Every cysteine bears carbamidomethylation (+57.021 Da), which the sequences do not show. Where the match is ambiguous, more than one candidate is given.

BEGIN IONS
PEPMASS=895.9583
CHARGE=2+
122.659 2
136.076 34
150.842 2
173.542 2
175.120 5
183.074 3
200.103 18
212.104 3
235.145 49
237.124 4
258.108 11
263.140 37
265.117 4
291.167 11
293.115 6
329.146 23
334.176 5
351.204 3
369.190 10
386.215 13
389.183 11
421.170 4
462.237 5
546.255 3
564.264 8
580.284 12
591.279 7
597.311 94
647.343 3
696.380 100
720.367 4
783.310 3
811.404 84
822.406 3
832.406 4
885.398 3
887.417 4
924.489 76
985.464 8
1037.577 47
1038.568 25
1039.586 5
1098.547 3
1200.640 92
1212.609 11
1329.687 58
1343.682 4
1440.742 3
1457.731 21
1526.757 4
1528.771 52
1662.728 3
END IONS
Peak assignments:
m/z 136.076: Imm-Y
m/z 175.120: y1+
m/z 200.103: AQ internal
m/z 212.104: PN internal
m/z 235.145: a2+
m/z 258.108: QE internal
m/z 263.140: b2+
m/z 265.117: EY-CO internal
m/z 293.115: EY internal
m/z 329.146: AQE internal
m/z 334.176: b3+
m/z 369.190: y3-NH3+
m/z 386.215: y3+
m/z 421.170: QEY internal
m/z 462.237: b4+
m/z 580.284: y5-NH3+
m/z 591.279: b5+
m/z 597.311: y5+
m/z 696.380: y6+
m/z 720.367: y12-H2O++
m/z 811.404: y7+
m/z 924.489: y8+
m/z 1037.577: y9+
m/z 1200.640: y10+
m/z 1329.687: y11+
m/z 1457.731: y12+
m/z 1528.771: y13+
Peptide call: YVAQEYLIDVPNPNR (prob. 99%)
PTMs: none; Precursor mass error: +1.2 ppm; Explained intensity: 87%; Bonds covered: 11 of 14; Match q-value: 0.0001; Species: Trichoplusia ni

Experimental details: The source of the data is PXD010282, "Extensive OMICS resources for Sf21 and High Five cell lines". The study's record names Spodoptera frugiperda and Trichoplusia ni. Recorded for this sample: strain: High Five; material: cells; extract: tryptic peptides, high pH reversed-phase prefractionated; method: MaxQuant Andromeda peak list, HCD FTMS. Digestion was done with trypsin. These are deconvoluted peaks, so an ion of higher charge, the precursor included, can appear at its 1+ m/z.